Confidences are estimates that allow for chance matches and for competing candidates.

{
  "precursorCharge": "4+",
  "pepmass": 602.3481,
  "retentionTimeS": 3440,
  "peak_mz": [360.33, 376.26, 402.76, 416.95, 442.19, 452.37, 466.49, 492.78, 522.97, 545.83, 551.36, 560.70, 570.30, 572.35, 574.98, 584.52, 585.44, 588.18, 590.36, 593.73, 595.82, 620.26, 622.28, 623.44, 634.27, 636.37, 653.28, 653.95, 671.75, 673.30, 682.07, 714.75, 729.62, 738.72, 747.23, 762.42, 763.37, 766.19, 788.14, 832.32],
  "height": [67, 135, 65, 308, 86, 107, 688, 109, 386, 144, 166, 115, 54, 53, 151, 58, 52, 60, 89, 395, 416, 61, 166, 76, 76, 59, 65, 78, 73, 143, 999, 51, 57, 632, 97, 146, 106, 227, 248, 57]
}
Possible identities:
  [+229.1629]-HPSAPLVIGNTYLGLHMK[+229.1629] - 99%
Modifications: a TMT 6/10/11-plex tag on the N-terminus and a TMT 6/10/11-plex tag on K18
Chemical formula: C105[13C]8H182N26[15N]2O27S
Share of listed intensity explained: 65%
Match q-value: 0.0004
Source protein: Aldehyde oxidase 3 (Aox3, G3X982)
Position in protein: 259-276
Residues the ladder does not order: H1-A4, N10-T11, Y12-M17
Interpreted peaks: 376.26 is y1, 545.83 is y7++, 653.28 is y9++, 682.07 is y10++, 738.72 is y11++, 492.78 is y11+++, 595.82 is y14+++, 622.28 is b4, 360.33 is b5++, 832.32 is b6, 416.95 is b6++, 466.49 is b7++, 522.97 is b8++, 551.36 is b3 or b9++, 788.14 is y12++ or b13-H2O++, 623.44 is b4 isotope

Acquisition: The sample comes from Mus musculus. The sample: material: liver; strain: Collaborative Cross inbred strains (mixed); mixed: 10 Collaborative Cross mice of both sexes plus pooled reference channel. Proteins were proteolysed with trypsin. Mass spectrometer Orbitrap Fusion Lumos, fragmentation CID. The fragment scans are low resolution (about ±0.5 m/z).